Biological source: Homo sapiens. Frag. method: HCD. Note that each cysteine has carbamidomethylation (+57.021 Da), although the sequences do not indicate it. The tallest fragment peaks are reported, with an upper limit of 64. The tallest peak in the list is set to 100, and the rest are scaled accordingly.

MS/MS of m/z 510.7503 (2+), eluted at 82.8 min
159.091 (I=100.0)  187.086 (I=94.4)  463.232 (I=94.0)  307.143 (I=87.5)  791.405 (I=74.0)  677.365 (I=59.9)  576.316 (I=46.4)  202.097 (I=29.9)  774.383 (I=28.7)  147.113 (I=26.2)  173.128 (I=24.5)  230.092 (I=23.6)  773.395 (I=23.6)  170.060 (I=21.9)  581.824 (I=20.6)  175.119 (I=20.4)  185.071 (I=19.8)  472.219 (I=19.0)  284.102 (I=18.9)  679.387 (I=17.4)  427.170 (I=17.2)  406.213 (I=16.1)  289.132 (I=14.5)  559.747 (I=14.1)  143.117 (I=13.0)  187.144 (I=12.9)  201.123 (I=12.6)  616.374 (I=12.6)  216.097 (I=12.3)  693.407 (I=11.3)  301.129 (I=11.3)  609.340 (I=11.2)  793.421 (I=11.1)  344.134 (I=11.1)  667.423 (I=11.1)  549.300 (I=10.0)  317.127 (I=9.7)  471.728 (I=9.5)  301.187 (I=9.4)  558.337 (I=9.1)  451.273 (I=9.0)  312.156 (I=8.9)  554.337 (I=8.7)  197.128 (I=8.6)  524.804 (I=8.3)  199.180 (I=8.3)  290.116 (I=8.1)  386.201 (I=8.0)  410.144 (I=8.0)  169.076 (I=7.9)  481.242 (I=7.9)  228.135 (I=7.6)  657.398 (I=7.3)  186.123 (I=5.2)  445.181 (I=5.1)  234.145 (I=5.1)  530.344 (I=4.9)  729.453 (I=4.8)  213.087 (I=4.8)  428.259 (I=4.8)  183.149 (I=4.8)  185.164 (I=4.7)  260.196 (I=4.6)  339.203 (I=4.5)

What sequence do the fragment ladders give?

The precursor has m/z 510.7503 and charge 2+, which gives a neutral mass of 1019.486 Da.

y series (read from the C-terminus; start 19.018, water plus a proton):
y1 147.113: +128.095 = K
y2 307.143: +160.030 = C(+57.02)
y3 406.213: +99.070 = V
y4 463.232: +57.019 = G
y5 576.316: +113.084 = L/I
y6 677.365: +101.049 = T
y7 791.405: +114.040 = N
Between the last y ion and the whole peptide (MH+): 229.09 = maybe D + N, or Q + T; order not shown

b ladder as read from the N-terminus, with a proton (1.007) as the base:
b ion 230.092: +229.085 = maybe D + N; order not shown
b ion 344.134: +114.042 = N
b ion 445.181: +101.047 = T

The steps fix <gap 229.085>NTLGVCK, where a mass stands for residues that they leave open. L = Leu or Ile.

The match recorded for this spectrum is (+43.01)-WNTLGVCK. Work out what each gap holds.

229.085: (+43.01)-W, 229.085 by calculation
The peptide's calculated mass is 1019.486 Da.

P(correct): 0.99
Peak assignments: 147.113: y1, 159.091: imm. W, 202.097: a1, 216.097: internal-NT, 230.092: b1, 289.132: y2-H2O, 290.116: y2-NH3, 307.143: y2, 317.127: internal-GVC, 344.134: b2, 386.201: internal-NTLG, 406.213: y3, 427.170: b3-H2O, 445.181: b3, 463.232: y4, 576.316: y5, 677.365: y6, 773.395: y7-H2O, 774.383: y7-NH3, 791.405: y7